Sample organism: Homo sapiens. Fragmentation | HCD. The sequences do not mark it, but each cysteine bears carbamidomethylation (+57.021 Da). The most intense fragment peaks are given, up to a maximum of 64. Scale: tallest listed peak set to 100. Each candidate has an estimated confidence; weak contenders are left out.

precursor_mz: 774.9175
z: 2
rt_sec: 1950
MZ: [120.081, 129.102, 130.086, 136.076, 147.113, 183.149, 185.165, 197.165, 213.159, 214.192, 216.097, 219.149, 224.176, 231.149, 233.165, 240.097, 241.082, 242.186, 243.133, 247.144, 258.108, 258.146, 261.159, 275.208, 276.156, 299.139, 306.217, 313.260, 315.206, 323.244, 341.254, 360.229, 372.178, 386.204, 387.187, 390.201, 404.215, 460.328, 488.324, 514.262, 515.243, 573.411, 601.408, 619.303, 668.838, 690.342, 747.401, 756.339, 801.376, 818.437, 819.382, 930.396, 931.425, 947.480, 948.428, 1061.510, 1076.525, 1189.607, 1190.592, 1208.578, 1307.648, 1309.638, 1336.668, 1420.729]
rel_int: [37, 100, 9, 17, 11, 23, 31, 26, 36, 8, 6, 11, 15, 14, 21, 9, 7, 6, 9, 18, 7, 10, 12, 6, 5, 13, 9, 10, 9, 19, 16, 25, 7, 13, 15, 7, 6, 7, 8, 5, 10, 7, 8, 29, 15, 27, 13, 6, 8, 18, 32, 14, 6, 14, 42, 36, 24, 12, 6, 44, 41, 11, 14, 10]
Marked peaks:
* 147.11 = y1
* 276.16 = y2
* 404.22 = y3
* 619.30 = y5
* 690.34 = y6
* 819.38 = y7
* 948.43 = y8
* 1061.51 = y9
* 1208.58 = y10
* 1307.65 = y11
* 1420.73 = y12
* 242.19 = b2
* 341.25 = b3
* 488.32 = b4
* 601.41 = b5
* 129.10 = y1-H2O
* 130.09 = y1-NH3
* 258.15 = y2-H2O
* 386.20 = y3-H2O
* 387.19 = y3-NH3
* 514.26 = y4-H2O
* 515.24 = y4-NH3
* 801.38 = y7-H2O
* 224.18 = b2-H2O
* 323.24 = b3-H2O
* 214.19 = a2
* 313.26 = a3
* 460.33 = a4
* 573.41 = a5
* 185.17 = int. IV-CO
* 213.16 = int. IV
* 216.10 = int. SQ
* 219.15 = int. VF-CO
* 233.17 = int. FL-CO
* 240.10 = int. QE-H2O
* 243.13 = int. LE
* 247.14 = int. VF
* 258.11 = int. QE
* 261.16 = int. FL
* 360.23 = int. IVF
* 372.18 = int. LEE
* 390.20 = int. FLE
* 120.08 = immonium F
Matches:
#1 KIVFLEEASQQEK: confident, 99%
Mods: none; Molecular formula: C69H113N17O23; Monoisotopic mass: 1547.8195 Da; Mass error: +0.6 ppm; Explained intensity: 74%; Taxon: Homo sapiens; Stretches of unproven order: S9-Q10